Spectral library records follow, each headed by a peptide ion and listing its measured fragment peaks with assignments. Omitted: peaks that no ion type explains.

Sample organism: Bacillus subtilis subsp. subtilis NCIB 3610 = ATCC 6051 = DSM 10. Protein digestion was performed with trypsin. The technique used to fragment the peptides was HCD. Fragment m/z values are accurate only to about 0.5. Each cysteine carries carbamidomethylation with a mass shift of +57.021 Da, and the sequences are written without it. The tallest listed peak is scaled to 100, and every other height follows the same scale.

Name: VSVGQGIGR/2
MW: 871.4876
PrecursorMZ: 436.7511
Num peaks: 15
232.1 9 y2
268.1 10 b3-H2O
343.1 3 b4
345.2 4 y3
402.3 30 y4
403.2 4 y4 M+1
510.1 9 b6-H2O
530.2 14 y5
531.3 3 y5 M+1
587.2 100 y6
588.4 18 y6 M+1
686.3 51 y7
687.4 11 y7 M+1
773.3 46 y8
774.4 10 y8 M+1
Reliability: 99%

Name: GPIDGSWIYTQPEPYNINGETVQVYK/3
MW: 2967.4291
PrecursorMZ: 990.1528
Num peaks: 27
268.1 11 b3
310.2 66 y2
383.2 27 b4
409.2 32 y3
440.2 11 b5
509.2 11 b6-H2O
520.2 17 y4-NH3
537.2 56 y4
538.2 17 y4 M+1
636.3 22 y5
685.3 12 a7
695.3 19 b7-H2O
713.2 23 b7
737.3 28 y6
762.7 56 y13++
798.4 15 a8
808.3 32 b8-H2O
809.4 17 b8-H2O M+1
826.2 33 b8
876.2 58 y15++
923.4 43 y8
924.4 30 y8 M+1
1037.5 100 y9
1072.4 10 b10-H2O or y18++
1090.4 11 b10
1150.5 28 y10
1151.5 22 y10 M+1
Reliability: 99%